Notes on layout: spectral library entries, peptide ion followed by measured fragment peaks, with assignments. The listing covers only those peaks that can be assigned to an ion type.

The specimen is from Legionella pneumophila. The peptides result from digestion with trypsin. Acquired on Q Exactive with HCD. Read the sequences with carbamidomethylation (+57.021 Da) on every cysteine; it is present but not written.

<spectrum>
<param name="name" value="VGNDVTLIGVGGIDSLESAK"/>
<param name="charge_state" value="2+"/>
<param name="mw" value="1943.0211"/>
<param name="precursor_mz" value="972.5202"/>
<Mz>1132.583 976.494 1245.668 386.166 1459.799 634.340 1358.752 1075.562 699.367 457.240 919.472 682.337 434.224 681.357 749.367 201.123 305.181 287.098 369.140 568.273 485.235</Mz>
<ab>100 50 38 33 21 16 13 13 13 13 12 11 10 10 9 9 9 9 8 7 7</ab>
<ion>"y12" "y10" "y13" "b4" "y15" "y6" "y14" "y11" "b7" "a5" "y9" "b7-NH3" "y4" "b7-H2O" "y7" "y2-NH3" "y3" "int GND" "b4-NH3" "b6-H2O" "b5"</ion>
</spectrum>
Estimated probability: 0.99